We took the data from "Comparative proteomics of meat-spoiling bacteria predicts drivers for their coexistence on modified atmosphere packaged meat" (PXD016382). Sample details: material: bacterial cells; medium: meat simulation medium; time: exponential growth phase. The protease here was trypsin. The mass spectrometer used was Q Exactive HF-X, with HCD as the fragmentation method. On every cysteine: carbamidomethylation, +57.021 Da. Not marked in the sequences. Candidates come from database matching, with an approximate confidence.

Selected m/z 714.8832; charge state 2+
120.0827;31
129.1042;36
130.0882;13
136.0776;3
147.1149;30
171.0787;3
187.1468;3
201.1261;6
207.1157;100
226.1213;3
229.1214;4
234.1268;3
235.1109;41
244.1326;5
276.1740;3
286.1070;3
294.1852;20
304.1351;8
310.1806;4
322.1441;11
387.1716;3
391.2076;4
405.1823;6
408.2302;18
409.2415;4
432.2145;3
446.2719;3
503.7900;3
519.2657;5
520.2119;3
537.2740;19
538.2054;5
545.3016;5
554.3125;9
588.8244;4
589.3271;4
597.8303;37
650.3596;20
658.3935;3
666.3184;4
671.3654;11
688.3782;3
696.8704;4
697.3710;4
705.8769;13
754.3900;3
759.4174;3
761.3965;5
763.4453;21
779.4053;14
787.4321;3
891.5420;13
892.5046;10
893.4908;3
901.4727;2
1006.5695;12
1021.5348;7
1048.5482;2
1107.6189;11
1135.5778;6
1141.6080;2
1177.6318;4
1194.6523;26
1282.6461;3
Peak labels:
y(1): 147.1149
y(2): 294.1852
y(3): 408.2302
y(4): 537.2740
y(5): 650.3596
y(6): 763.4453
y(7): 891.5420
y(7)++: 446.2719
y(8): 1006.5695
y(8)++: 503.7900
y(9): 1107.6189
y(9)++: 554.3125
y(10): 1194.6523
y(10)++: 597.8303
y(11)++: 671.3654
b(2): 235.1109
b(3): 322.1441
b(6): 666.3184
b(7): 779.4053
b(9): 1021.5348
b(10): 1135.5778
b(11): 1282.6461
y(1)-H2O: 129.1042
y(1)-NH3: 130.0882
y(2)-H2O: 276.1740
y(4)-H2O: 519.2657
y(10)-NH3: 1177.6318
y(10)-H2O++: 588.8244
b(3)-H2O: 304.1351
b(4)-H2O: 405.1823
b(5)-H2O: 520.2119
b(7)-H2O: 761.3965
a(2): 207.1157
precursor-H2O++: 705.8769
int. DK: 244.1326
int. STDK: 432.2145
Imm-F: 120.0827
y(10)-H2O++ isotope: 589.3271
Proposed peptides:
* SFSTDKLIENFK	99%
Precursor mass error: +15.5 ppm | Intensity explained: 86% | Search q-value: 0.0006 | Protein match: Large ribosomal subunit protein uL1 (rplA, A0AAW8RDA6) | Location: 179-190 | Measured neutral mass: 1427.752 Da | Order taken from the database: none